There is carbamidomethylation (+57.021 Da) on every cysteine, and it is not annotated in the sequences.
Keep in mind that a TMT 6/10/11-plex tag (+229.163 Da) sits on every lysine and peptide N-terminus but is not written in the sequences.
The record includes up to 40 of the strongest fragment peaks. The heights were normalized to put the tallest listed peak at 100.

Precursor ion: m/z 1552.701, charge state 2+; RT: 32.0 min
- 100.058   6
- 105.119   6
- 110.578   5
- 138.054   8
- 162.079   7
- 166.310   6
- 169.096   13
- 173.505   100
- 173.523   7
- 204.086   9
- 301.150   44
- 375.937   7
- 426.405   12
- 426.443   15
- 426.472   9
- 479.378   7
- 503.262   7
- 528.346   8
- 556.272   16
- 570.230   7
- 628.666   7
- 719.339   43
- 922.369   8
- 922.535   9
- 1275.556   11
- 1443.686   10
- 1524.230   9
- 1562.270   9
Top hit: GSETDGRDQTIALEECNQEGEPGTPAN
Match confidence: 60%
Other possibilities: anything else (40%)
Peaks accounted for:
- 100.058   6 [?]
- 105.119   6 [?]
- 110.578   5 [?]
- 138.054   8 [?]
- 162.079   7 [?]
- 166.310   6 [?]
- 169.096   13 [?]
- 173.505   100 [?]
- 173.523   7 [?]
- 204.086   9 [?]
- 301.150   44 [y3]
- 375.937   7 [?]
- 426.405   12 [?]
- 426.443   15 [?]
- 426.472   9 [?]
- 479.378   7 [?]
- 503.262   7 [b3]
- 528.346   8 [?]
- 556.272   16 [y6]
- 570.230   7 [?]
- 628.666   7 [?]
- 719.339   43 [b5]
- 922.369   8 [?]
- 922.535   9 [?]
- 1275.556   11 [?]
- 1443.686   10 [b12-NH3]
- 1524.230   9 [?]
- 1562.270   9 [?]

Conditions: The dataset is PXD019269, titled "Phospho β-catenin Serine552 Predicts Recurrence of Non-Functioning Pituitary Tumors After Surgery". Derived from Homo sapiens. The sample: material: pituitary tumour tissue; clinical group: non-functioning pituitary tumour; extract: TiO2 phosphopeptide enrichment; tmt channels: non-invasive/non-recurrent (126), invasive (127, 129), recurrent (130); fraction: bRPLC fraction 10. enzyme=trypsin. Mass spectrometer LTQ Orbitrap, fragmentation HCD.